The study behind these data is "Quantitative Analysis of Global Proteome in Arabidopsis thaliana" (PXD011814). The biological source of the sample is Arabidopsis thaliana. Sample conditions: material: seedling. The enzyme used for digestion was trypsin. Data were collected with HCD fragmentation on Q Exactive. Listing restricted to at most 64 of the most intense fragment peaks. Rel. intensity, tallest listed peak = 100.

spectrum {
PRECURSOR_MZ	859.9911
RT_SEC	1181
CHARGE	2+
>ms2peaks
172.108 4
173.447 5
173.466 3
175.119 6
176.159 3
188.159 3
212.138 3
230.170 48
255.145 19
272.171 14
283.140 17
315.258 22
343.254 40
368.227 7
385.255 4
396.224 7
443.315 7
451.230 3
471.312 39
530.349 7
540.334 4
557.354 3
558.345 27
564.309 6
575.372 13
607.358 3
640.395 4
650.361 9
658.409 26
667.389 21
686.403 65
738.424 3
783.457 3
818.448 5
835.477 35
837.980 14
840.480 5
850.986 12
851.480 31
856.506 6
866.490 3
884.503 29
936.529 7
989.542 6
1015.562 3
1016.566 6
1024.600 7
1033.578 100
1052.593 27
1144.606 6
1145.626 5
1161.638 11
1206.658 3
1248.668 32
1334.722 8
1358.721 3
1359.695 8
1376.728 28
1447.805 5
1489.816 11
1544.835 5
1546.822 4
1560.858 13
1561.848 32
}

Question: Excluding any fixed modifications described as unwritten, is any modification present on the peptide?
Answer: Yes, the peptide is modified: a TMT 6/10/11-plex tag on the N-terminus.

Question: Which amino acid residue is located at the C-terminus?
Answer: Arginine, R.

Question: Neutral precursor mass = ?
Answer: That works out to 1717.968 Da: (m/z − 1.00728) × 2.

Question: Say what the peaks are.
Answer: y1 = 175.119, y2 = 272.171, y3 = 385.255, y6 = 667.389, y7 = 738.424, y8 = 835.477, y9 = 936.529, y10 = 1033.578, y11 = 1161.638, y12 = 1248.668, y13 = 1376.728, b1 = 343.254, b2 = 471.312, b3 = 558.345, b4 = 686.403, b5 = 783.457, b6 = 884.503, b8 = 1052.593, b10 = 1206.658, b11 = 1334.722, b12 = 1447.805, y2-NH3 = 255.145, y3-NH3 = 368.227, y6-NH3 = 650.361, y8-NH3 = 818.448, y10-H2O = 1015.562, y11-NH3 = 1144.606, y13-H2O = 1358.721, y13-NH3 = 1359.695, b3-H2O = 540.334, b6-H2O = 866.490, a1 = 315.258, a2 = 443.315, a3 = 530.349, a4 = 658.409, a6 = 856.506, a8 = 1024.600, precursor-H2O++ = 850.986, precursor-NH3++ = 851.480, internal PGQ = 283.140, internal PGQL = 396.224, internal PAPGQ = 451.230, internal PAPGQL = 564.309, whole tag = 230.170

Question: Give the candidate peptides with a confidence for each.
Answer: [+229.1629]-LQSQPTPAPGQLPR, 99%

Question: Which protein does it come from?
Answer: Mitochondrial carnitine/acylcarnitine carrier-like protein (BOU, Q93XM7), residues 32 to 45; number of other genes with the same peptide: 2.

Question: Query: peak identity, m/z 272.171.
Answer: Peak m/z 272.171 -> y2: the last 2 residues (PR), charge 1+.

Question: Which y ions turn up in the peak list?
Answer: y1, y2, y3, y6, y7, y8, y9, y10, y11, y12 and y13.

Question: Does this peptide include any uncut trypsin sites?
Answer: Zero.